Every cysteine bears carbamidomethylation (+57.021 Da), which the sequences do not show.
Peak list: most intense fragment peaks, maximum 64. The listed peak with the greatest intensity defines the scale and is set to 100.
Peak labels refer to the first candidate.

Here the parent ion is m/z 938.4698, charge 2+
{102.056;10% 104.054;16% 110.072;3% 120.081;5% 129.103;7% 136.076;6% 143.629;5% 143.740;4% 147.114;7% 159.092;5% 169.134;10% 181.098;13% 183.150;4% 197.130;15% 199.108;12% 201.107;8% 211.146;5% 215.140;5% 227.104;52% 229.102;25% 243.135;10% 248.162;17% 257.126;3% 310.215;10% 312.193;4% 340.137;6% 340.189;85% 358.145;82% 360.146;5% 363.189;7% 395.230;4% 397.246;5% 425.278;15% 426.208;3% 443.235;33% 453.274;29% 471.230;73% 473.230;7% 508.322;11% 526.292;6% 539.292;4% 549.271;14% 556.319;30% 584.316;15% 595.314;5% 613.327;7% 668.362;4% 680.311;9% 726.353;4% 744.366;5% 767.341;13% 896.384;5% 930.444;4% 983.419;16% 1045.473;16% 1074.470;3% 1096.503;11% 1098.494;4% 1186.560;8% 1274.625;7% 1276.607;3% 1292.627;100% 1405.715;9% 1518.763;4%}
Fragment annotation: y1 +K = 147.114, y2 +T = 248.162, y3 +D = 363.189, y4 +W = 549.271, y5 +M = 680.311, y6 +S = 767.341, y7 +E = 896.384, y8 +S = 983.419, y9 +L = 1096.503, y11 +PV = 1292.627, y12 +I = 1405.715, b2 +MP = 229.102, b3 +E = 358.145, b4 +L = 471.230, b5 +I = 584.316, y1-H2O = 129.103, y11-H2O = 1274.625, b3-H2O = 340.137, a2 = 201.107, a4 = 443.235, a5 = 556.319, internal PV-CO = 169.134, internal IP-CO = 183.150, internal PV = 197.130, internal PE-CO = 199.108, internal IP = 211.146, internal EL-CO = 215.140, internal PE = 227.104, internal EL = 243.135, internal IPV = 310.215, internal PEL = 340.189, internal PVLS = 397.246, internal PELI = 453.274, internal PVLSE = 526.292, internal PVLSES = 613.327, imm(E) = 102.056, imm(M) = 104.054, imm(W) = 159.092
Candidates:
1) MPELIPVLSESMWDTK (confidence 0.99)
Modifications: none
Error: +4.9 ppm
Backbone bonds with an ion: 13 of 15
Source protein: Elongation factor 3 (CEF3, P25997)
Precursor neutral mass: 1874.925 Da
Residues the ladder does not order: M1-P2, P6-V7

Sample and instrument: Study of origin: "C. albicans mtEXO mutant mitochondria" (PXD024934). Sample species: Candida albicans. The sample: material: isolated mitochondria; extract: FASP trypsin digest. Digestion enzyme: trypsin. The instrument was LTQ Orbitrap Elite, and the fragmentation method was HCD.